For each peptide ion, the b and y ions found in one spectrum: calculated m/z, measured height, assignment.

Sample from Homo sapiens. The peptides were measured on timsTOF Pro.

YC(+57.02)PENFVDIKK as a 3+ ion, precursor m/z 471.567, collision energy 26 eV
275.208: 61 (y2)
324.101: 47 (b2)
388.292: 36 (y3)
503.319: 100 (y4)
545.301: 72 (y9^2)
550.197: 72 (b4)
602.387: 53 (y5)
625.316: 64 (y10^2)
664.240: 52 (b5)
749.456: 12 (y6)
811.308: 27 (b6)
863.499: 40 (y7)
992.541: 54 (y8)

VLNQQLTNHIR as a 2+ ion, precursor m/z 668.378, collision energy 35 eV
213.160: 76 (b2)
288.203: 57 (y2)
327.203: 7 (b3)
425.262: 49 (y3)
455.261: 57 (b4)
539.305: 25 (y4)
583.320: 46 (b5)
640.353: 100 (y5)
696.404: 26 (b6)
753.437: 72 (y6)
797.452: 21 (b7)
881.495: 83 (y7)
1009.554: 7 (y8)
1123.597: 39 (y9)
1161.637: 34 (b10)

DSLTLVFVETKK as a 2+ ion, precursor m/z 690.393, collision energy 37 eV
316.150: 40 (b3)
376.255: 69 (y3)
417.198: 100 (b4)
505.298: 16 (y4)
530.282: 38 (b5)
604.366: 76 (y5)
629.350: 24 (b6)
751.435: 87 (y6)
776.419: 58 (b7)
850.503: 72 (y7)
963.587: 66 (y8)
1004.530: 17 (b9)
1064.635: 33 (y9)

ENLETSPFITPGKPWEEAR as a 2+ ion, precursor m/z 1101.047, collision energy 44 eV
357.177: 80 (b3)
375.199: 98 (y3)
486.219: 100 (b4)
587.267: 46 (b5)
674.299: 80 (b6)
787.373: 47 (y6)
918.420: 66 (b8)
1031.504: 85 (b9)
1069.542: 63 (y9)
1132.552: 98 (b10)
1170.590: 78 (y10)
1283.674: 71 (y11)
1414.721: 17 (b13)
1511.774: 58 (b14)
1527.795: 78 (y13)